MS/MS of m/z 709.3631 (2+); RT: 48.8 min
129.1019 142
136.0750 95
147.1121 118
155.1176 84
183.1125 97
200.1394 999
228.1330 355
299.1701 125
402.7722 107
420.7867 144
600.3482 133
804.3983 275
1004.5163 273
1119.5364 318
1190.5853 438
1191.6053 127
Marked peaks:
* 129.1019 = y1-H2O
* 147.1121 = y1
* 200.1394 = a2
* 228.1330 = b2
* 299.1701 = b3
* 804.3983 = y7
* 1004.5163 = y9
* 1119.5364 = y10
* 1190.5853 = y11
Match: NLADSIDSDQLVK (0.90)
PTMs: none | Mass error: +1.4 ppm | Explained intensity: 79% | Backbone bonds with an ion: 5 of 12 | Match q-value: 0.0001 | Source protein: Protein HSH49 (HSH49, Q99181) | Protein's organism: Saccharomyces cerevisiae | Measured neutral mass: 1416.712 Da | Residues the ladder does not order: N1-L2, S5-I6, D7-V12

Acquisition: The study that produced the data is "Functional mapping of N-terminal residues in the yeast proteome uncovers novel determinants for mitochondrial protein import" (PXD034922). The sample originates from Saccharomyces cerevisiae. The study tests whether N-terminal acetyltransferases NatA, NatB and NatC bind translating ribosomes that make specific sets of proteins, especially mitochondrial precursors for NatC. Protein A-tagged catalytic subunits (Ard1p, Nat3p, Mak3p) were immunoprecipitated by selective translating ribosome affinity purification, with an untagged strain as control. Co-purified proteins were identified by label-free LC-MS/MS in two independent experiments. Conditions of this sample: strain: BY4741; material: cells; genotype: NAT3-protein A tagged; treatment: bait Nat3p (NatB); extract: IgG affinity purification of translating ribosomes (sel-TRAP). Digestion of the proteins employed trypsin. Mass spectrometer: Q Exactive. Fragmentation method: HCD.